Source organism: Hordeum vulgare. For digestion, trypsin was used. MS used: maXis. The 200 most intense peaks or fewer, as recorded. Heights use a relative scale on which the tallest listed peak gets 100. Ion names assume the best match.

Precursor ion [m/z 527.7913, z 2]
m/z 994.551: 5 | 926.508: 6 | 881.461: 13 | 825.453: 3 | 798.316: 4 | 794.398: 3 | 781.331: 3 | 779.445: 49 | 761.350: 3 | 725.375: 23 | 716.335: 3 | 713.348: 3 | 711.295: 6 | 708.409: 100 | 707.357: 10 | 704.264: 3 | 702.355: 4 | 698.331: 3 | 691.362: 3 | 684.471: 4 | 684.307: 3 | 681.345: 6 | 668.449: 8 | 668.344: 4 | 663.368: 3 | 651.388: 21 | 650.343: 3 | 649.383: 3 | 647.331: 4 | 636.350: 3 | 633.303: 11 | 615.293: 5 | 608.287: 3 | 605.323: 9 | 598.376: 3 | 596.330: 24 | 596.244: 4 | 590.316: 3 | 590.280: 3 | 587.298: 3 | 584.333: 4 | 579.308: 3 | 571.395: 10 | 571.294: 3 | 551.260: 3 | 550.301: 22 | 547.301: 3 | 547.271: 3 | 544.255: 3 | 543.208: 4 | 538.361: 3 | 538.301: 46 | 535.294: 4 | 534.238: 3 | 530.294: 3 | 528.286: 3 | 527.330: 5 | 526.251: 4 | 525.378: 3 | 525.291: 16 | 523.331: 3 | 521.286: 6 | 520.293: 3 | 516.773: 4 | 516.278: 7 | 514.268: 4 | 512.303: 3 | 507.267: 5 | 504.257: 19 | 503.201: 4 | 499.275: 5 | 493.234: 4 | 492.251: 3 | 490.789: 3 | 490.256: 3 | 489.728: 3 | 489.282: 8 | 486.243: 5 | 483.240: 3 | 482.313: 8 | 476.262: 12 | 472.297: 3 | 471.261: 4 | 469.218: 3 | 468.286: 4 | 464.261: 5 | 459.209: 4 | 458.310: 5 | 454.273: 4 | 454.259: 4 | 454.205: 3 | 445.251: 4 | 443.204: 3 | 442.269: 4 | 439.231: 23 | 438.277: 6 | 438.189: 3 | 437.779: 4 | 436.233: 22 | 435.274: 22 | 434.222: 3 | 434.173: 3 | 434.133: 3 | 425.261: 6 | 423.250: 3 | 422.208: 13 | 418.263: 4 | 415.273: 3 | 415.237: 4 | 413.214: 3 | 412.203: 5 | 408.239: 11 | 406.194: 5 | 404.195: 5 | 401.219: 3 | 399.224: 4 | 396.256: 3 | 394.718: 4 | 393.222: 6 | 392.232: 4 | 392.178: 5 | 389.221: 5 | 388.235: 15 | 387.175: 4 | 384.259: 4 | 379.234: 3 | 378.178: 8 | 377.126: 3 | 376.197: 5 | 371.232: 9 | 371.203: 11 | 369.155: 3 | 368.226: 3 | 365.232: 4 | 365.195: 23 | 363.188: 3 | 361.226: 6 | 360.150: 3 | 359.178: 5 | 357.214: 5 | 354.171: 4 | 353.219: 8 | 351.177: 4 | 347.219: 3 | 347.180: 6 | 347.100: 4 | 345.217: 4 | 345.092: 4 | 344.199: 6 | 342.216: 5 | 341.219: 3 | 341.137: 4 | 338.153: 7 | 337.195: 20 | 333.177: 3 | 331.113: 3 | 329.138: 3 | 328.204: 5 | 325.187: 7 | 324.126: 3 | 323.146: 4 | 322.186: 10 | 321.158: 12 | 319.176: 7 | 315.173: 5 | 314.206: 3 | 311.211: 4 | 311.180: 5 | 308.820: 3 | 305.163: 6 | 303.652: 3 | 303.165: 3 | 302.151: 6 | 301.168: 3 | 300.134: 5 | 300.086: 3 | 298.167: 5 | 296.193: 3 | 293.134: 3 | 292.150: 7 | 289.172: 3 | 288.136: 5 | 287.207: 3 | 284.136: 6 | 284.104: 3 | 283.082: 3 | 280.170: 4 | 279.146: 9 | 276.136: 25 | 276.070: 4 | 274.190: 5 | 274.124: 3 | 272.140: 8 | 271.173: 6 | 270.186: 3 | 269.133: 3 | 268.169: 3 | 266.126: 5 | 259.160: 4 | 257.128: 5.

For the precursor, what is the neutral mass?
First m/z − 1.00728, then × 2: 1053.568 Da.

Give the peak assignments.
439.23 = y(3) +TYR, 538.30 = y(4) +V, 651.39 = y(5) +L, 708.41 = y(6) +G, 779.45 = y(7) +A, 926.51 = y(8) +F, 499.28 = y(9)²⁺ +A, 276.14 = b(3) +GAF, 404.20 = b(5) +AG, 321.16 = y(2)-NH3, 422.21 = y(3)-NH3, 520.29 = y(4)-H2O, 376.20 = a(5), 314.21 = internal LVT, 341.22 = internal AGLV, 371.23 = internal GLVT, 389.22 = internal FAGL

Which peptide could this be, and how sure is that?
- GAFAGLVTYR, 0.99

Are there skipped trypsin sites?
The peptide contains none.